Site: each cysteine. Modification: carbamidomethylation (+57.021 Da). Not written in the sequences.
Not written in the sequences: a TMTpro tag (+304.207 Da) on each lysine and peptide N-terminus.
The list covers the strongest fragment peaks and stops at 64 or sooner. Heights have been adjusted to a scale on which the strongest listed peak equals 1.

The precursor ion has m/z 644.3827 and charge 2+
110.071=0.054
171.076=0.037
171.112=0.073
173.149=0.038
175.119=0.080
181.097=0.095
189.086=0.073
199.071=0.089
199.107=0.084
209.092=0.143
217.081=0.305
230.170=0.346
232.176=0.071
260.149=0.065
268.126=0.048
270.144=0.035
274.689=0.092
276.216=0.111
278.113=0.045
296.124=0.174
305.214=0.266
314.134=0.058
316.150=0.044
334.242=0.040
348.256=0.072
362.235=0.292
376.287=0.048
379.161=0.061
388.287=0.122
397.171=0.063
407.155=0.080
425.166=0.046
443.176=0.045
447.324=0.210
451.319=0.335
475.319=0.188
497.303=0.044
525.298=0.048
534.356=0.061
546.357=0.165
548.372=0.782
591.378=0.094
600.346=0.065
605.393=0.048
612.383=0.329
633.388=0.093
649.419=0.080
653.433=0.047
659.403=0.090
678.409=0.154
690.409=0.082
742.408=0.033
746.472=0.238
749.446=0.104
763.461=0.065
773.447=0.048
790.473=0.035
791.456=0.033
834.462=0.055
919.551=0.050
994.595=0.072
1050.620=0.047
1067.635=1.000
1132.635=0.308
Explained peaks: 305.214 -> cleaved tag | 334.242 -> a(1) | 362.235 -> b(1) | 447.324 -> a(2) | 451.319 -> y(1) | 475.319 -> b(2) | 534.356 -> y(2)-CH4SO | 546.357 -> b(3) | 591.378 -> y(3)-CH4SO | 605.393 -> a(4) | 612.383 -> precursor-CH4SO^2 | 633.388 -> b(4) | 678.409 -> y(4)-CH4SO | 690.409 -> b(5) | 742.408 -> y(4) | 749.446 -> y(5)-CH4SO | 773.447 -> b(6)-CH4SO
Likeliest peptide: GIASGM[Oxidation]K, confident, 99%
Mods: oxidation on M6
Intensity explained: 31%

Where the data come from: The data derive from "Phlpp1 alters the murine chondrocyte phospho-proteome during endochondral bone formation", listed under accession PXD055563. The sample material stems from Mus musculus. Experimental condition: material: chondrocytes; extract: total protein (unenriched); fraction: 11. Peptides were generated by digestion with trypsin. Which instrument? Orbitrap Fusion Lumos.